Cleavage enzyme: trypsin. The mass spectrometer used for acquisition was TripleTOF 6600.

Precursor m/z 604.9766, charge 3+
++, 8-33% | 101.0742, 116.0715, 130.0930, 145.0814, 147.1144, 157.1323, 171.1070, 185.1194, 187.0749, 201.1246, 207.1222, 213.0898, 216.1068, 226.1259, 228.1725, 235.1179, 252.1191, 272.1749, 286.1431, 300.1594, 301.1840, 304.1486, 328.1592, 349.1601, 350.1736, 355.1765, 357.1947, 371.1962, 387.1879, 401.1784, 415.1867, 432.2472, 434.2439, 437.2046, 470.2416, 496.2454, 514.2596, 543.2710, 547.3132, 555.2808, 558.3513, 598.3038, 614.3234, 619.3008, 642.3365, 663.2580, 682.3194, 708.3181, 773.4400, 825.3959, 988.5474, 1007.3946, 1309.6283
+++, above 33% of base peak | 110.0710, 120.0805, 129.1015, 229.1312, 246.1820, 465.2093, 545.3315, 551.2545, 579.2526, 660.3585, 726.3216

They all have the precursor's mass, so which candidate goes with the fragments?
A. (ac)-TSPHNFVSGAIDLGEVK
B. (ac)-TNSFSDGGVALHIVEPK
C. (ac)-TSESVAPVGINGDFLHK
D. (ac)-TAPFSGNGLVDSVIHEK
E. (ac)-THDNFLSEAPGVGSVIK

Chosen: A ((ac)-TSPHNFVSGAIDLGEVK). b and y ions matched in the spectrum: 11 for A, 1 for B, 1 for C, 1 for D and 1 for E.

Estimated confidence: secure
Annotation:
147.1144  y(1)+ +K
246.1820  y(2)+ +V
432.2472  y(4)+ +GE
545.3315  y(5)+ +L
660.3585  y(6)+ +D
773.4400  y(7)+ +I
988.5474  y(10)+ +SGA
465.2093  b(4)+
579.2526  b(5)+ +N
726.3216  b(6)+ +F
825.3959  b(7)+ +V
129.1015  y(1)-H2O+
228.1725  y(2)-H2O+
642.3365  y(6)-H2O+
213.0898  b(2)-H2O+
708.3181  b(6)-H2O+
116.0715  a(1)+
300.1594  a(3)+
235.1179  int(PH)
286.1431  int(DLG)
349.1601  int(PHN)
415.1867  int(DLGE)
110.0710  imm H
120.0805  imm F